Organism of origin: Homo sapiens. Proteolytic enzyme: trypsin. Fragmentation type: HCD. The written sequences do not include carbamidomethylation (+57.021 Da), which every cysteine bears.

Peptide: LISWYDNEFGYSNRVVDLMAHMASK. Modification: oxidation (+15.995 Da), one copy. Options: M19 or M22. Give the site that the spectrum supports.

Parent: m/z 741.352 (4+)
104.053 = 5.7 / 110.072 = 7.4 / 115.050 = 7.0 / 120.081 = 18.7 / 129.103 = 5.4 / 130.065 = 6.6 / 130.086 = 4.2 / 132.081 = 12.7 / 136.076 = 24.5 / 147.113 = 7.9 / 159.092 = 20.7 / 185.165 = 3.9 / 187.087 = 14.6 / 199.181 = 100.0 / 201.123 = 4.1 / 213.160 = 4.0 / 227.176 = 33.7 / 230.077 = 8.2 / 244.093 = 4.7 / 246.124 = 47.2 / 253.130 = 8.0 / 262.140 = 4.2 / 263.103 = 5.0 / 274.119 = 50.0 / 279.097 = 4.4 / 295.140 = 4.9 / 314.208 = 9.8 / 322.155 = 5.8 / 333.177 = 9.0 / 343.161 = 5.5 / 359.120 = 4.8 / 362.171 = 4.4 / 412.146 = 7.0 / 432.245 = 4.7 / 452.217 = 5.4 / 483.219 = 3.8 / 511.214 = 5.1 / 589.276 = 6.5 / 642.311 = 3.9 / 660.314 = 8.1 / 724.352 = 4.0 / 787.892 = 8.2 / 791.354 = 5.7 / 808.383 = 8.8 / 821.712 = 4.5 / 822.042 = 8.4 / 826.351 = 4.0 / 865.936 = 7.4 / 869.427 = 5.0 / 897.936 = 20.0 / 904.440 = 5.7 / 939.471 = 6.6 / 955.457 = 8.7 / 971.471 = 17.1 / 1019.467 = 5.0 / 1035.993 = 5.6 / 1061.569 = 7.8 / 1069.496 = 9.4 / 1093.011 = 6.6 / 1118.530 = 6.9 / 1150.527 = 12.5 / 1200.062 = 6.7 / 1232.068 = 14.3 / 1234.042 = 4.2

With the modification at M22, the peptide reads LISWYDNEFGYSNRVVDLMAHM[Oxidation]ASK. The observation of y4+ at 452.217, y5+ at 589.276 and y6+ at 660.314 is consistent with M22 and inconsistent with M19.

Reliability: 99%
Explained peaks:
147.113 y1+
452.217 y4+
589.276 y5+
295.140 y5++
660.314 y6+
791.354 y7+
904.440 y8+
1019.467 y9+
1118.530 y10+
787.892 y14++
869.427 y15++
897.936 y16++
971.471 y17++
1035.993 y18++
1093.011 y19++
1150.527 y20++
1232.068 y21++
821.712 y21+++
227.176 b2+
314.208 b3+
129.103 y1-H2O+
130.086 y1-NH3+
865.936 y16-CH4SO++
939.471 y17-CH4SO++
1200.062 y21-CH4SO++
199.181 a2+
201.123 int. IS
230.077 int. DN
244.093 int. NE
246.124 int. SW-CO
274.119 int. SW
279.097 int. YD
359.120 int. DNE
104.053 M immonium
110.072 H immonium
120.081 F immonium
136.076 Y immonium
159.092 W immonium
822.042 y21+++ iso1